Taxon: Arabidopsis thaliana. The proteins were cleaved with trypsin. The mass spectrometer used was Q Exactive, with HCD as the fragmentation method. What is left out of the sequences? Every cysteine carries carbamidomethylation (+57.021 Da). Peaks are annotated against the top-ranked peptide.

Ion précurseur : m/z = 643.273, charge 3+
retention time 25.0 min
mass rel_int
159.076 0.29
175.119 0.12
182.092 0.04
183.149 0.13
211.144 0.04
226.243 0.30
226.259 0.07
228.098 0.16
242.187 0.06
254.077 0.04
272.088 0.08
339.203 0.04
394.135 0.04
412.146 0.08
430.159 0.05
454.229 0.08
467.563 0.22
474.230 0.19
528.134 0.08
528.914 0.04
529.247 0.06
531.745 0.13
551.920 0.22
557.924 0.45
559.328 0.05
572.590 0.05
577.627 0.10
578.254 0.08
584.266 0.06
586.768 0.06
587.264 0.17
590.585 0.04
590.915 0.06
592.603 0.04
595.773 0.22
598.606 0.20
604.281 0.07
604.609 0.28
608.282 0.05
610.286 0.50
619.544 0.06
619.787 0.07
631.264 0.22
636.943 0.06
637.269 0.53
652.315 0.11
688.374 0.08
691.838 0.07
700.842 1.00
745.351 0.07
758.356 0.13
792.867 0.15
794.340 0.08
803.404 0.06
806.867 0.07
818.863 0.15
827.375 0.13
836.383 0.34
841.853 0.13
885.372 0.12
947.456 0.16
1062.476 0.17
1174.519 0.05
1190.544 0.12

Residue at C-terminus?
Arginine (R).

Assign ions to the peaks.
b2 159.076; y1 175.119; int PI-CO 183.149; int PI 211.144; b3-H2O 228.098; int PIQ 339.203; b5-H3PO4 430.159; int DPIQ 454.229; y8²⁺ 474.230; b5 528.134; y9²⁺ 531.745; y4 559.328; y10-H2O²⁺ 586.768; y10-NH3²⁺ 587.264; y15³⁺ 590.585; y15³⁺ isotope 590.915; y10²⁺ 595.773; precursor-H2O³⁺ 637.269; y11²⁺ 652.315; y5 688.374; y12-H2O²⁺ 691.838; y12²⁺ 700.842; y13²⁺ 758.356; y14-H3PO4²⁺ 792.867; y6 803.404; y15-H3PO4²⁺ 836.383; y14²⁺ 841.853; y15²⁺ 885.372; y8 947.456; y9 1062.476; y10 1190.544

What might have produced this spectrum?
GTSS(+79.97)DPIQDGSDEQQKR
Match confidence: 95%